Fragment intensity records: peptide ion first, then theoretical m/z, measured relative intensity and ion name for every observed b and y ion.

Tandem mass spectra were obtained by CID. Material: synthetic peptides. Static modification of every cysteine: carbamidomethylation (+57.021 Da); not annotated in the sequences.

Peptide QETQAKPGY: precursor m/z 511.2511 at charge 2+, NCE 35
182.08 25 y1
239.10 1 y2
258.11 15 b2
332.18 7 y6++
336.16 59 y3
343.68 2 b6++
359.16 6 b3
382.70 33 y7++
392.20 7 b7++
420.71 35 b8++
447.22 7 y8++
464.25 100 y4
487.21 33 b4
535.29 75 y5
558.25 2 b5
663.35 14 y6
686.35 12 b6
764.39 25 y7
783.40 3 b7
840.42 5 b8
893.44 7 y8

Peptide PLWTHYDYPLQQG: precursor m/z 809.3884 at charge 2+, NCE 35
332.16 6 y3
397.22 6 b3
445.24 2 y4
457.21 2 b7++
542.29 57 y5
587.27 13 b9++
611.28 3 y10++
635.33 7 b5
704.32 18 y11++
705.36 17 y6
707.84 27 b11++
760.86 33 y12++
771.87 52 b12++
820.38 3 y7
913.42 15 b7
983.45 6 y8
1076.48 100 b8
1120.51 6 y9
1173.54 3 b9
1221.55 3 y10
1286.62 16 b10
1407.63 1 y11
1414.68 27 b11

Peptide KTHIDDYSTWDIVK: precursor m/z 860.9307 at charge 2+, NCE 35
246.18 3 y2
359.27 10 y3
367.21 3 b3
437.21 1 b7++
474.29 8 y4
480.29 11 b4
506.26 1 y8++
531.25 1 b9++
595.32 17 b5
621.29 1 y10++
624.29 3 b10++
660.37 8 y5
677.83 1 y11++
681.80 42 b11++
710.35 32 b6
738.34 39 b12++
746.36 100 y12++
761.42 9 y6
787.88 54 b13++
796.88 92 y13++
848.45 21 y7
873.41 5 b7
960.44 7 b8
1011.51 43 y8
1061.49 6 b9
1126.54 34 y9
1241.57 57 y10
1247.57 8 b10
1354.65 31 y11
1362.60 20 b11
1475.68 17 b12
1491.71 10 y12
1574.75 11 b13
1592.76 3 y13

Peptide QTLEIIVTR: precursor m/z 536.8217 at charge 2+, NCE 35
175.12 3 y1
230.11 7 b2
244.66 1 y4++
276.17 31 y2
301.21 1 y5++
343.20 2 b3
375.24 68 y3
422.27 6 y7++
472.24 6 b4
488.32 100 y4
585.32 4 b5
601.40 51 y5
698.41 4 b6
730.45 19 y6
797.48 3 b7
843.53 21 y7
898.52 1 b8
944.58 3 y8

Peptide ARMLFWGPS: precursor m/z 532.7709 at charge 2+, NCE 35
203.10 33 y2
228.15 5 b2
260.12 42 y3
310.17 1 b5++
359.19 3 b3
403.21 1 b6++
446.20 57 y4
472.27 44 b4
480.25 24 b8++
497.25 2 y8++
593.27 35 y5
619.34 77 b5
706.36 2 y6
805.42 100 b6
837.40 9 y7
862.44 65 b7
959.49 1 b8
993.50 1 y8

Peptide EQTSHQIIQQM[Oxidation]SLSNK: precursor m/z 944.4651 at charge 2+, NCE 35
348.19 33 y3
359.16 1 b3
446.19 1 b4
461.27 13 y4
469.24 1 b8++
476.23 1 y8++
548.30 41 y5
583.25 22 b5
589.32 1 y10++
597.30 2 b10++
653.35 5 y11++
670.82 1 b11++
695.34 26 y6
711.31 45 b6
714.33 2 b12++
721.87 36 y12++
765.39 23 y13++
770.87 8 b13++
815.91 49 y14++
823.40 33 y7
824.39 73 b7
871.41 29 b15++
879.94 22 y15++
937.47 30 b8
951.46 23 y8
1064.54 100 y9
1065.53 66 b9
1177.62 73 y10
1193.59 36 b10
1305.68 69 y11
1340.63 25 b11
1427.66 4 b12
1442.74 20 y12
1529.77 14 y13
1540.74 24 b13
1627.77 12 b14
1630.82 3 y14
1741.82 1 b15

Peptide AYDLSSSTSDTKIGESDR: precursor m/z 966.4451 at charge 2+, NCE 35
290.15 1 y2
350.13 13 b3
377.18 14 y3
463.22 4 b4
506.22 9 y4
550.25 6 b5
563.24 52 y5
604.79 3 y11++
628.79 1 b12++
637.28 3 b6
648.31 7 y12++
676.33 42 y6
685.33 3 b13++
691.82 8 y13++
724.31 5 b7
735.34 24 y14++
791.88 54 y15++
804.42 23 y7
825.36 7 b8
849.39 33 y16++
879.39 4 b17++
905.47 100 y8
912.39 13 b9
1020.50 16 y9
1027.42 17 b10
1107.53 35 y10
1128.47 7 b11
1208.58 32 y11
1256.56 8 b12
1295.61 24 y12
1369.65 30 b13
1382.64 30 y13
1426.67 3 b14
1469.67 20 y14
1555.71 13 b15
1582.76 1 y15
1697.78 1 y16
1757.77 18 b17

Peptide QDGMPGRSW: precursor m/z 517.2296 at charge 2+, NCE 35
205.10 1 y1
244.09 3 b2
292.13 2 y2
301.66 17 y5++
367.18 1 y6++
371.67 1 b7++
395.69 1 y7++
415.18 14 b8++
432.15 24 b4
448.23 1 y3
453.20 1 y8++
505.25 4 y4
529.21 1 b5
586.23 1 b6
602.30 100 y5
733.35 1 y6
742.33 1 b7
790.37 7 y7
829.36 1 b8
905.39 1 y8

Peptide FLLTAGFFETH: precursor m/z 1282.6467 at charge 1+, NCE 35
386.17 3 y3
475.29 2 b4
533.24 49 y4
546.33 8 b5
603.35 6 b6
680.30 32 y5
737.33 100 y6
750.42 25 b7
808.36 58 y7
897.49 24 b8
909.41 84 y8
1022.49 85 y9
1026.53 47 b9
1127.58 50 b10
1135.58 8 y10

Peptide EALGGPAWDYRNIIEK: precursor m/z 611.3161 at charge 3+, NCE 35
195.12 1 y3++
201.09 1 b2
276.16 2 y2
314.17 1 b3
371.19 1 b4
389.24 1 y3
428.21 1 b5
468.27 7 y7++
502.32 1 y4
525.78 9 y8++
596.30 1 b7
616.37 1 y5
618.82 11 y9++
654.34 3 y10++
665.81 1 b12++
702.87 49 y11++
722.35 1 b13++
731.38 65 y12++
759.89 100 y13++
778.90 3 b14++
782.38 1 b8
816.43 15 y14++
843.42 3 b15++
851.95 1 y15++
897.41 1 b9
935.53 1 y7
1050.56 1 y8
1060.47 1 b10
1216.57 1 b11
1236.64 1 y9

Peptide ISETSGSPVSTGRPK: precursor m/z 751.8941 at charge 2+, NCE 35
244.17 3 y2
330.17 1 b3
400.27 2 y3
421.25 3 y8++
431.21 3 b4
457.29 10 y4
493.27 3 y10++
518.25 2 b5
536.79 7 y11++
558.34 13 y5
575.27 1 b6
587.31 29 y12++
630.31 1 b13++
645.37 51 y6
651.84 25 y13++
662.30 6 b7
678.84 2 b14++
695.35 37 y14++
744.44 3 y7
759.35 1 b8
841.49 100 y8
858.42 7 b9
928.52 19 y9
945.45 1 b10
985.54 36 y10
1046.50 1 b11
1072.57 27 y11
1103.52 1 b12
1173.62 11 y12
1259.62 16 b13
1302.66 3 y13
1356.68 1 b14
1389.70 1 y14

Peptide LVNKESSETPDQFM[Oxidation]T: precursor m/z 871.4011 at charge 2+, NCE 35
267.10 1 y2
327.20 1 b3
414.17 4 y3
455.30 2 b4
542.23 2 y4
543.28 1 b10++
584.34 7 b5
600.79 1 b11++
657.25 3 y5
664.82 1 b12++
671.37 12 b6
708.30 1 y12++
738.35 3 b13++
754.31 100 y6
758.40 8 b7
765.32 17 y13++
811.87 24 b14++
814.86 1 y14++
855.36 64 y7
887.45 48 b8
984.40 5 y8
988.49 84 b9
1071.43 13 y9
1085.55 2 b10
1158.46 6 y10
1200.57 8 b11
1287.50 4 y11
1328.63 12 b12
1415.60 2 y12
1475.70 9 b13
1529.64 2 y13